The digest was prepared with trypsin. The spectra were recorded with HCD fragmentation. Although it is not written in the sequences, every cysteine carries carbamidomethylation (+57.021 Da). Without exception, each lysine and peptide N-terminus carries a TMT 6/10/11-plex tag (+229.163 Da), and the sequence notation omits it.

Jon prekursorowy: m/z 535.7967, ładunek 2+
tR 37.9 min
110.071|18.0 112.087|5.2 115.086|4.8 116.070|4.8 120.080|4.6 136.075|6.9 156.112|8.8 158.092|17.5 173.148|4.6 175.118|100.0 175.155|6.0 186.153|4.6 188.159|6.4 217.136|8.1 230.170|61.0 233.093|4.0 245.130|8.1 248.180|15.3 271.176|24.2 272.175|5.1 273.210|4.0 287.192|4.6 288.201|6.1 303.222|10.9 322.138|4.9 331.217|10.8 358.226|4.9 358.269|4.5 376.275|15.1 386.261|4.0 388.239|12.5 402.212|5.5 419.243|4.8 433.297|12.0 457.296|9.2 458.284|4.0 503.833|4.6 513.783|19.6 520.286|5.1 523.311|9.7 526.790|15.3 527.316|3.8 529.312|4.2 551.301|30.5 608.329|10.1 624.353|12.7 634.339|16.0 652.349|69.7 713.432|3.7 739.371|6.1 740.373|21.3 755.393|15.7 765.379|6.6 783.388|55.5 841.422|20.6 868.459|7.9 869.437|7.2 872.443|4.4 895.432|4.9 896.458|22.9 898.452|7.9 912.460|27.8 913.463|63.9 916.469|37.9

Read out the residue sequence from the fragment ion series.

With a charge of 2+, the precursor at m/z 535.7967 amounts to 1069.579 Da as a neutral molecule.

The y series is read from the C-terminus and starts from water plus a proton (19.018):
y1 175.118: +156.100 = R
y2 288.201: +113.083 = L/I
y3 419.243: +131.042 = M
y4 520.286: +101.043 = T
y6 740.373: +220.087 = perhaps G + Y (order unknown)
Step from the final y ion to the whole peptide (MH+): 330.21 = T with the terminal +229.16

b ladder (N-terminus first), start = proton (1.007):
b1 331.217: +330.210 = T with the terminal +229.16
b2 388.239: +57.022 = G
b3 551.301: +163.062 = Y
b4 652.349: +101.048 = T
b5 783.388: +131.039 = M
The last b ion falls 269.19 short of MH+ minus water, which corresponds to perhaps L/I + R (order unknown)

Sequence matched: TGYTMLR (theoretical mass 1069.579 Da). The steps do not tell L from I, so the letters chosen there are not shown by the ladders.

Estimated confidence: confident, 99%
Interpreted peaks: 175.118 = y1+ | 652.349 = b4+ | 230.170 = cleaved tag | 783.388 = b5+ | 551.301 = b3+ | 271.176 = y2-NH3+ | 740.373 = y6+ | 158.092 = y1-NH3+ | 634.339 = b4-H2O+ | 755.393 = a5+ | 526.790 = prec-H2O++ | 624.353 = a4+ | 388.239 = b2+ | 303.222 = a1+ | 331.217 = b1+ | 523.311 = a3+ | 217.136 = ML-CO internal | 245.130 = ML internal | 136.075 = imm. Y | 765.379 = b5-H2O+ | 288.201 = y2+ | 402.212 = y3-NH3+ | 112.087 = imm. R-NH3 | 520.286 = y4+ | 322.138 = GYT internal | 419.243 = y3+ | 233.093 = TM internal